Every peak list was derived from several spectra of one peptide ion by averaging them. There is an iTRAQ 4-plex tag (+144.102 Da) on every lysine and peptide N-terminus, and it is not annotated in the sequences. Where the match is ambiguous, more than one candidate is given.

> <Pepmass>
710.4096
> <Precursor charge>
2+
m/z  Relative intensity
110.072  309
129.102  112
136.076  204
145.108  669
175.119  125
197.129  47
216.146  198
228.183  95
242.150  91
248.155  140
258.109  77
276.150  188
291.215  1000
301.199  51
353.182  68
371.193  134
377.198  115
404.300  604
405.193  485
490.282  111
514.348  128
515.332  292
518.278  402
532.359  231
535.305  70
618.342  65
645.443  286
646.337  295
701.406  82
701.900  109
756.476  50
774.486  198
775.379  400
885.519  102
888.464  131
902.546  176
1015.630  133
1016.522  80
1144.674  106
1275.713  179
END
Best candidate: MELQEIQLK (confidence 99%)
PTMs: only the fixed ones
Elemental formula: C57[13C]6H110N14[15N]2O18S
Calculated mass: 1418.8047 Da
Matched intensity: 83%
Bonds covered: 8 of 8
Order not fixed by the main ion series: none
Peak labels:
| m/z | ion |
|---|---|
| 291.215 | y_1 |
| 404.300 | y_2 |
| 532.359 | y_3 |
| 645.443 | y_4 |
| 774.486 | y_5 |
| 902.546 | y_6 |
| 1015.630 | y_7 |
| 1144.674 | y_8 |
| 276.150 | b_1 |
| 405.193 | b_2 |
| 518.278 | b_3 |
| 646.337 | b_4 |
| 775.379 | b_5 |
| 888.464 | b_6 |
| 1016.522 | b_7 |
| 514.348 | y_3-H2O |
| 515.332 | y_3-NH3 |
| 756.476 | y_5-H2O |
| 885.519 | y_6-NH3 |
| 248.155 | a_1 |
| 377.198 | a_2 |
| 490.282 | a_3 |
| 618.342 | a_4 |
| 701.406 | precursor-H2O²⁺ |
| 701.900 | precursor-NH3²⁺ |
| 242.150 | internal LQ |
| 258.109 | internal QE |
| 353.182 | internal ELQ-H2O |
| 371.193 | internal ELQ |
| 145.108 | tag ion |

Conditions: Source organism: Plasmodium falciparum. How were the ions fragmented? By HCD.